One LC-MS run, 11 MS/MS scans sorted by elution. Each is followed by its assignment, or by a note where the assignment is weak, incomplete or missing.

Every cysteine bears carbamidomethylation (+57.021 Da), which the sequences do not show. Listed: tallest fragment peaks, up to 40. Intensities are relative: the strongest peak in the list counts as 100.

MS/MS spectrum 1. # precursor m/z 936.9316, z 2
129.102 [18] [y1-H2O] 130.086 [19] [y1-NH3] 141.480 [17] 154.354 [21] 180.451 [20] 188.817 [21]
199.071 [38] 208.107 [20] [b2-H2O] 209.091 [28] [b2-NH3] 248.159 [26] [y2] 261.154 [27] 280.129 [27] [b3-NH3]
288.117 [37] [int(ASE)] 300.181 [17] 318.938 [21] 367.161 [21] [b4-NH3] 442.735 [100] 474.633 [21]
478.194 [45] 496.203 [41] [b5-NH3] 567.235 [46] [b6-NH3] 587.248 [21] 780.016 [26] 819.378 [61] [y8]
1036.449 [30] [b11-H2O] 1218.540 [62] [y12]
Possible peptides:
* QPASEAAAQAEGANAEETK, tentative

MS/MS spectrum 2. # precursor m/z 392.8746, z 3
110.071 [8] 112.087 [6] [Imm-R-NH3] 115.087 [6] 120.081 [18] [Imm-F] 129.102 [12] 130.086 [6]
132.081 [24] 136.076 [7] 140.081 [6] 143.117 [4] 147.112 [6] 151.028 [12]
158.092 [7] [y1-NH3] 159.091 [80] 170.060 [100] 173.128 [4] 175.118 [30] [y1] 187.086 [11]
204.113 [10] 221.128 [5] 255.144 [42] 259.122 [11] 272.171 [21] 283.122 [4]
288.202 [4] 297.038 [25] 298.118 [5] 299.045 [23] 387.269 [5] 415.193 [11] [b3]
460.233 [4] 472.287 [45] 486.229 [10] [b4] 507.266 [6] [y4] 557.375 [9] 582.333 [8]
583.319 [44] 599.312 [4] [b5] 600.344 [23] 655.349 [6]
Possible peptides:
* REEALAAFNR, fairly confident
Elemental formula: C50H81N17O16 | Precursor error: -2.3 ppm | Backbone bonds with an ion: 5 of 9 | Source protein: Tetratricopeptide repeat protein (HMPREF9195_00764, A0AA87TFE4)

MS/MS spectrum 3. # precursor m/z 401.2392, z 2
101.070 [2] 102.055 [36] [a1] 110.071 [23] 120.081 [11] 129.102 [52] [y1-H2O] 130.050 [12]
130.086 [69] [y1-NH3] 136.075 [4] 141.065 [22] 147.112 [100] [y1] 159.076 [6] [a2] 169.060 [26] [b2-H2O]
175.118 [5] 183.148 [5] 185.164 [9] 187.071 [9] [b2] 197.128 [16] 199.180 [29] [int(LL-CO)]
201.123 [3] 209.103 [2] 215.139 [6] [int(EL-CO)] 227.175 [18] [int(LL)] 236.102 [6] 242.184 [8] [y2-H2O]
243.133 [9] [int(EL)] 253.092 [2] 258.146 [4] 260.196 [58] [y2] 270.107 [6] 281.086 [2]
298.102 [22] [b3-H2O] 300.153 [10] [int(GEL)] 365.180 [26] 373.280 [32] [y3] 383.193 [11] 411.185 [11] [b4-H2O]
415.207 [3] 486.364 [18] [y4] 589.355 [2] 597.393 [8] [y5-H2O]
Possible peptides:
* EGELLIK, confident
Elemental formula: C36H64N8O12 | Precursor error: -0.7 ppm | Backbone bonds with an ion: 5 of 6 | Source protein: HTH OST-type domain-containing protein (HMPREF9195_00190, A0AA87NU28)

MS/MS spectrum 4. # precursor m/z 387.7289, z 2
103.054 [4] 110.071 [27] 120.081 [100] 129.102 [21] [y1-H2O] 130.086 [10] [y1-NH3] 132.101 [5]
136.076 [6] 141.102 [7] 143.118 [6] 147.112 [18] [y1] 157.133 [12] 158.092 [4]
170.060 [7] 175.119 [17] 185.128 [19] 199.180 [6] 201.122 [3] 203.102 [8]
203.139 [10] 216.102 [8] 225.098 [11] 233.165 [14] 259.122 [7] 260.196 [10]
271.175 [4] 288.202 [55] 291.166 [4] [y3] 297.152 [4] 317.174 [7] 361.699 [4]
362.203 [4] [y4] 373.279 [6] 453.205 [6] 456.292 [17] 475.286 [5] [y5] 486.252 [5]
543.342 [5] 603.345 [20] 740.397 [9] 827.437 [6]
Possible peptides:
* IWLASGK, fairly confident
Elemental formula: C37H59N9O9 | Precursor error: -0.4 ppm | Backbone bonds with an ion: 4 of 6 | Source protein: Nicotinate phosphoribosyltransferase (HMPREF9195_00319, A0AA87TFJ3)

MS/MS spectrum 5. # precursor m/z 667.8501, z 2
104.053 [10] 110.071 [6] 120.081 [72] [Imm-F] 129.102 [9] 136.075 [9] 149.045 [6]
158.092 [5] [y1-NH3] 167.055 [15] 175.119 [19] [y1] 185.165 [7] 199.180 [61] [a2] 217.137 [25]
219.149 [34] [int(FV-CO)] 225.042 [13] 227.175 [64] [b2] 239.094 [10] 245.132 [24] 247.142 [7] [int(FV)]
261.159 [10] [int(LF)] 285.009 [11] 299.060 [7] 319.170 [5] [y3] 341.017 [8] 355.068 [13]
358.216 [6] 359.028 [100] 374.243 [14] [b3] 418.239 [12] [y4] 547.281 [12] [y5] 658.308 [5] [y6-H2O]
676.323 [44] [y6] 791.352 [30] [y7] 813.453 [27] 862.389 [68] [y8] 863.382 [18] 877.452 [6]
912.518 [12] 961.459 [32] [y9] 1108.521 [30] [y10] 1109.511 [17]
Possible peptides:
* LLFVADEEVGSR, confident
Elemental formula: C59H95N15O20 | Precursor error: -1.6 ppm | Backbone bonds with an ion: 9 of 11 | Source protein: ArgE/DapE family peptidase (HMPREF9195_02074, A0AA87TE75)

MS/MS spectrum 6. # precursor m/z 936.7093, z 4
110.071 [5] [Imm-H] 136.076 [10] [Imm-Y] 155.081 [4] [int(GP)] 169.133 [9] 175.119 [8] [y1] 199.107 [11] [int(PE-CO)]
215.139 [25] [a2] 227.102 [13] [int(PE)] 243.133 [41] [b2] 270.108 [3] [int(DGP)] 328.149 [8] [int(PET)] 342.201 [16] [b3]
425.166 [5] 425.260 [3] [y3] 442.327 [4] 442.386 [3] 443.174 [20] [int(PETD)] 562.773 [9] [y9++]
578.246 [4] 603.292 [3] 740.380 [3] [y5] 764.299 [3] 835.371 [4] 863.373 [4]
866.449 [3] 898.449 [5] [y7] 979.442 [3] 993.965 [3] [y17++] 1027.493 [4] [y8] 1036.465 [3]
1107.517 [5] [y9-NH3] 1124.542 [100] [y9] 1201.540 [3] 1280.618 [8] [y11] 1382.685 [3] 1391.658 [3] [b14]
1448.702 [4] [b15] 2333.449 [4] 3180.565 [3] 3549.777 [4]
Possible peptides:
* LEVAPSVHGESGLDGPVLPETDYTGVPESAWELHR, fairly confident
Elemental formula: C166H251N43O56 | Precursor error: -0.9 ppm | Backbone bonds with an ion: 12 of 34 | Source protein: Inosine/uridine-preferring nucleoside hydrolase domain-containing protein (HMPREF9195_01193, A0AA87NUJ0)

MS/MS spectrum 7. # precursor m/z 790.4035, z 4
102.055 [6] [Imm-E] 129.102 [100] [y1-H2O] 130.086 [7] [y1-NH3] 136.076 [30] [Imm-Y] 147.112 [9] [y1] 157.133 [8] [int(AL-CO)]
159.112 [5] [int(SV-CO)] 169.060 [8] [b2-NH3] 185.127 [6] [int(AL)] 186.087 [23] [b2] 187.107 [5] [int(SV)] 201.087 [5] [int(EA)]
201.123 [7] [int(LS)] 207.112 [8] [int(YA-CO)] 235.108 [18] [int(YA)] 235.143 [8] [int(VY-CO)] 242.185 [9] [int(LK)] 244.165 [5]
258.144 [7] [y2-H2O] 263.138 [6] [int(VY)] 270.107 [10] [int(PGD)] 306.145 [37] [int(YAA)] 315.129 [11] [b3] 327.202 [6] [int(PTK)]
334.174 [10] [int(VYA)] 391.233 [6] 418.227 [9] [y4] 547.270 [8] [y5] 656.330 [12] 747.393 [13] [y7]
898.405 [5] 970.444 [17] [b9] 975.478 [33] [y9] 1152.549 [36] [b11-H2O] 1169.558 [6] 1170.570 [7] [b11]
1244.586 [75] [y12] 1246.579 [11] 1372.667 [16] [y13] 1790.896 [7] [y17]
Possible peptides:
* GQEPTKEEALSVVYAALKPGDPMTVEAAEK, fairly confident
Elemental formula: C138H224N34O48S | Precursor error: -0.1 ppm | Backbone bonds with an ion: 12 of 29 | Source protein: DNA-directed RNA polymerase subunit beta (rpoB, A0AA87NM94)

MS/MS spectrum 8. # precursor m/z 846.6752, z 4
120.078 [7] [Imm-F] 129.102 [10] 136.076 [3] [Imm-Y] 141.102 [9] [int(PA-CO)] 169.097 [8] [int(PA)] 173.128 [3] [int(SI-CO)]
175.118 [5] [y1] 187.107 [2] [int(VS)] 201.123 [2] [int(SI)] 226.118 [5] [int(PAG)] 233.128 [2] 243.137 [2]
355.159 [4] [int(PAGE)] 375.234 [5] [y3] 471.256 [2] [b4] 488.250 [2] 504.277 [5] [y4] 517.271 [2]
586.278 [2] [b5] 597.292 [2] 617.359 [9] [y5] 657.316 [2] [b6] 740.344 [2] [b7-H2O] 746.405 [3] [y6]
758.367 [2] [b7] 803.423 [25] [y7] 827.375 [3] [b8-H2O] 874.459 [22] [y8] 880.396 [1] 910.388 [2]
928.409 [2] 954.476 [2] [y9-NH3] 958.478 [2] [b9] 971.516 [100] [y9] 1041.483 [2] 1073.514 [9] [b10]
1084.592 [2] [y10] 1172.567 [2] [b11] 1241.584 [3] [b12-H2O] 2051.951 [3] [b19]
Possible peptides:
* INKDDATSIDVSLSDGYKEFTIPAGELEVTR, confident
Elemental formula: C147H235N37O54 | Precursor error: -1.9 ppm | Backbone bonds with an ion: 17 of 30 | Source protein: Lipoprotein (HMPREF9195_01444, A0AA87NQL0)

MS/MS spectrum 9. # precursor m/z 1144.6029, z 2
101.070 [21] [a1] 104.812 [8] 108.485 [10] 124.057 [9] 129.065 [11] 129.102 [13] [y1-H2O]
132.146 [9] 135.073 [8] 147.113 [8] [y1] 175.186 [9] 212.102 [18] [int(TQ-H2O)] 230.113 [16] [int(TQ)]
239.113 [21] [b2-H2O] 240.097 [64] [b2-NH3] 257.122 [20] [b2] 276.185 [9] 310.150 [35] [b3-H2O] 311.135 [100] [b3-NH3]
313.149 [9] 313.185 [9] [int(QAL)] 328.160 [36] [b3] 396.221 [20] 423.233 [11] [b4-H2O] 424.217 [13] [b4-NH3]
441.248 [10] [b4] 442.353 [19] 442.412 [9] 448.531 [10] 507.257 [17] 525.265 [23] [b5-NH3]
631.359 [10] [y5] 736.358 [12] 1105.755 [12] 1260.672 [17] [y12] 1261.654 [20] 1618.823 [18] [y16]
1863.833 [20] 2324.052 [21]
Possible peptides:
* QQALTQTASVGETAATVEEIIK, fairly confident
Elemental formula: C97H166N26O37 | Precursor error: +0.2 ppm | Backbone bonds with an ion: 7 of 21 | Source protein: Methyl-accepting chemotaxis protein (HMPREF9195_00082, A0AA87NUZ2)

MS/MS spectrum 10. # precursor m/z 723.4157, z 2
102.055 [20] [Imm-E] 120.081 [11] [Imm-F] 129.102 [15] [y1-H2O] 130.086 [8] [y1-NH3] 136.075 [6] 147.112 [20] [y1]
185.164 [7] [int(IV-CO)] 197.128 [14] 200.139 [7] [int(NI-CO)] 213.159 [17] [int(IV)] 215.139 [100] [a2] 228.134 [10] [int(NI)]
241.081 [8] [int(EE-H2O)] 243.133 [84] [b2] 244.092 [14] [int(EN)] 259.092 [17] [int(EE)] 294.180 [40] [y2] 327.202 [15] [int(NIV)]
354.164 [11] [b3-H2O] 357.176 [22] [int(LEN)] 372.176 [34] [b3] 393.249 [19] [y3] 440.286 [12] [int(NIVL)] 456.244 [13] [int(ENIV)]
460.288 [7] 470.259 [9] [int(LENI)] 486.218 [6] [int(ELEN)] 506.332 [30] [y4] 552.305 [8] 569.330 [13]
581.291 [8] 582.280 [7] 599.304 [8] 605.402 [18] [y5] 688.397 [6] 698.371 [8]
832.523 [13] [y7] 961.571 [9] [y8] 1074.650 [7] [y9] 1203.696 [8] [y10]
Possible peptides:
* IEELENIVLVFK, confident
Elemental formula: C68H112N14O20 | Precursor error: -0.6 ppm | Backbone bonds with an ion: 9 of 11 | Source protein: Cell division protein ZapB (HMPREF9195_00958, A0AA87NSJ2)

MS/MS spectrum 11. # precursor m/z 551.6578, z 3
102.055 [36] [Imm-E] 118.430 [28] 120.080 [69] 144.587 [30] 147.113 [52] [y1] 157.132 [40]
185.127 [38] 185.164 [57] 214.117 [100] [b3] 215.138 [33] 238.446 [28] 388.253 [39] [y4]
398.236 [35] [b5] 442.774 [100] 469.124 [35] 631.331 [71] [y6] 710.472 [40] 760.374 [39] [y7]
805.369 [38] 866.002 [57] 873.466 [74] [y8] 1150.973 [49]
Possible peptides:
* GGVAILVGILENEGALK, fairly confident
Elemental formula: C74H129N19O23 | Precursor error: +0.4 ppm | Backbone bonds with an ion: 7 of 16 | Source protein: Periplasmic binding protein domain-containing protein (HMPREF9195_00919, A0AA87NRE5)

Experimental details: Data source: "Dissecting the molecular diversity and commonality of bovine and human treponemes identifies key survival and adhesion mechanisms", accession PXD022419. Experimental condition: material: cell pellet. Enzyme used for proteolysis: trypsin. The instrument was Q Exactive.